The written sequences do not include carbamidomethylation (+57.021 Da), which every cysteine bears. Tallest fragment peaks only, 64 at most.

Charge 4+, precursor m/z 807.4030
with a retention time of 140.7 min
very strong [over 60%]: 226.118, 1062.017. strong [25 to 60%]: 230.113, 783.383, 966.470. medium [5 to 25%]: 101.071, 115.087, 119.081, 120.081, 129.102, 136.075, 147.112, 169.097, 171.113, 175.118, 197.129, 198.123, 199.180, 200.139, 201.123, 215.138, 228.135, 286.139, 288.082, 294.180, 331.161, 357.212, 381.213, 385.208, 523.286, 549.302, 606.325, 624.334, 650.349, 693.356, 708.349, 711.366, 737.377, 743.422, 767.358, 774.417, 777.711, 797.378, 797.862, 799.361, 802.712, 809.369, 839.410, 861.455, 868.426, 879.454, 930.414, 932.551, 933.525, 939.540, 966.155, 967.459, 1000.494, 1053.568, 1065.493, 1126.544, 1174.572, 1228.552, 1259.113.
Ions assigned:
y1 147.112
y2 294.180
y3 381.213
y5 523.286
y7 767.358
y8 930.414
y10 1126.544
y19^2 1062.017
y19^3 708.349
y21^2 1174.572
y21^3 783.383
y23^3 839.410
y24^3 868.426
y27^3 966.155
b2 230.113
b3 331.161
b6 624.334
b7 711.366
b9 879.454
y1-H2O 129.102
b6-H2O 606.325
b7-H2O 693.356
b9-H2O 861.455
internal-PA 169.097
internal-PV 197.129
internal-PQ-CO 198.123
internal-PQ 226.118
internal-LPSS 385.208
internal-PPVSPA 549.302
Imm-Q 101.071
Imm-F 120.081
Imm-Y 136.075
Proposed sequence: TQTPPVSPAPQPTEERLPSSPVYEDAASFK
Confidence: 90%
PTMs: none
Molecular formula: C143H220N36O49
Precursor mass error: -0.0 ppm
Share of listed intensity explained: 62%
Bonds covered: 13 of 29
Measured neutral mass: 3225.583 Da

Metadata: Organism: Homo sapiens. The sample: material: breast tumour tissue (FFPE) spiked with super-SILAC mix. Proteolytic enzyme: trypsin. Fragmentation was carried out by HCD.